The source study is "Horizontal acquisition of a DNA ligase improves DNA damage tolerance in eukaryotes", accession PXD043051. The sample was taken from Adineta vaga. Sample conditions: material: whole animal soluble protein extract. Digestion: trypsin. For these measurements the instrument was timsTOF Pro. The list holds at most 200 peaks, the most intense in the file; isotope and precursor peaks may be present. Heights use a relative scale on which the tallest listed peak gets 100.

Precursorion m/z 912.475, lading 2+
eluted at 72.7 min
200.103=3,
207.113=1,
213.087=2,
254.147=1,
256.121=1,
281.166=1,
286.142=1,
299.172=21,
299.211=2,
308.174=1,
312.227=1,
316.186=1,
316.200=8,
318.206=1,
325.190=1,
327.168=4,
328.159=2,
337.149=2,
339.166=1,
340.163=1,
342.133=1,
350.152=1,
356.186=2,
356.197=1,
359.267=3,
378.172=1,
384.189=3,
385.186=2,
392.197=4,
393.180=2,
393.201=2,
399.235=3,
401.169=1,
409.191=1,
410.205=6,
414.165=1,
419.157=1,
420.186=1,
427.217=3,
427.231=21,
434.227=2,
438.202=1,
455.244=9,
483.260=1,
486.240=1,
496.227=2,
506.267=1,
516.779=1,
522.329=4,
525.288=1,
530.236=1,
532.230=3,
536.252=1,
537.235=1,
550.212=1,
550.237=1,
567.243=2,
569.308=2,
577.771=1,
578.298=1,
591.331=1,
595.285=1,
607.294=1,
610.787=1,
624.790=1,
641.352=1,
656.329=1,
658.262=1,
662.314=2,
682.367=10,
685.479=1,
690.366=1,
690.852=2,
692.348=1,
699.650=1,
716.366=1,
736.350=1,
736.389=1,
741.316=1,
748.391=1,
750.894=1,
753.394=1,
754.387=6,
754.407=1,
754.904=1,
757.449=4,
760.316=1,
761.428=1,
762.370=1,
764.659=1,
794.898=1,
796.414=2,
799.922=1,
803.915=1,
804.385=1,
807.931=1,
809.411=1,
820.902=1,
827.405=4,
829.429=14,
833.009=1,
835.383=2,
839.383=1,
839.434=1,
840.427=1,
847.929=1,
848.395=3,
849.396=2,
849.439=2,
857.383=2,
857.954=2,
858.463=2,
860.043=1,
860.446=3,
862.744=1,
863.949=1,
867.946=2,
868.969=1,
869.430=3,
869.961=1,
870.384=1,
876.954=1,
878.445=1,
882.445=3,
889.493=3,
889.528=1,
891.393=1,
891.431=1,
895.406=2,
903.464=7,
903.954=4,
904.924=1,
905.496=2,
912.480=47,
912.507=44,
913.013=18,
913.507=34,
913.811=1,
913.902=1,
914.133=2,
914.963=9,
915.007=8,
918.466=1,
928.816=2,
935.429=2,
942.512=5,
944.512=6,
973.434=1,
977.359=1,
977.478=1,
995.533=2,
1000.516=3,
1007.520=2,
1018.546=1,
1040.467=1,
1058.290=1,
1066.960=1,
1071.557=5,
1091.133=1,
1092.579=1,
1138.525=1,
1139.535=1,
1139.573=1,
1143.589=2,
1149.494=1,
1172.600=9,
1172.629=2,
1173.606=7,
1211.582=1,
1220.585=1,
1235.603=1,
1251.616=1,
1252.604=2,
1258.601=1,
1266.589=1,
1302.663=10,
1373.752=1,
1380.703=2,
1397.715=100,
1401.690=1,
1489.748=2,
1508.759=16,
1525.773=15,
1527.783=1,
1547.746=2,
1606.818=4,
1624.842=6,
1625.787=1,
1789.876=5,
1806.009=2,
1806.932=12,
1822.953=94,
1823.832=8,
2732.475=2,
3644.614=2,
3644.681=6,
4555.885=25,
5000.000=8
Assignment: AQVQPQTELFC[Carbamidomethyl]YVIK (confidence 0.99)
Molecular formula: C83H130N20O24S
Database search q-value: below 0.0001
Measured neutral mass: 1822.935 Da
Stretches of unproven order: P5-Q6, V13-K15
Peaks accounted for:
200.103 → b2
299.172 → b3
325.190 → internal-VQP
327.168 → internal-PQT
359.267 → y3
399.235 → a4
410.205 → b4-NH3
427.231 → b4
522.329 → y4
536.252 → internal-C[Carbamidomethyl]YVI
550.237 → internal-ELFC[Carbamidomethyl]
578.298 → y9-NH3^2
682.367 → y5
690.852 → y11-NH3^2
716.366 → internal-PQTELF
753.394 → b7
754.387 → y12-H2O^2
803.915 → y13-H2O^2
829.429 → y6
867.946 → y14-H2O^2
876.954 → y14^2
903.464 → prec-H2O^2
903.954 → prec-NH3^2
942.512 → y7
1071.557 → y8
1172.600 → y9
1173.606 → y9+i
1397.715 → y11
1508.759 → y12-NH3
1525.773 → y12
1624.842 → y13